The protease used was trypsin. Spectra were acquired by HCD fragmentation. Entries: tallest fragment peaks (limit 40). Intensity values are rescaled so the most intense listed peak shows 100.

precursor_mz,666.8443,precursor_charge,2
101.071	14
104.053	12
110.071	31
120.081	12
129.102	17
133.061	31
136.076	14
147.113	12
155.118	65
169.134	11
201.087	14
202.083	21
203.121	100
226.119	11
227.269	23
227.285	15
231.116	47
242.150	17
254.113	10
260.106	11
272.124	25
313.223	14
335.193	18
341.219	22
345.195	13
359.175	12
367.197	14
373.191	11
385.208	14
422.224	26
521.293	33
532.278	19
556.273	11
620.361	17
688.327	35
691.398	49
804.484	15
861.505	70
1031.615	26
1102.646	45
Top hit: EAAIFLPTGTQAN
Assignment confidence: 50%
Other contenders: EAALFLPTGTQAN 50%
These differ only by I and L, which have the same mass.
Fragment annotation, assuming the first:
m/z 688.327: y7
m/z 133.061: y1
m/z 272.124: b3
m/z 532.278: b5
m/z 101.071: immonium Q
m/z 201.087: b2
m/z 367.197: b4-H2O
m/z 385.208: b4
m/z 120.081: immonium F
m/z 254.113: b3-H2O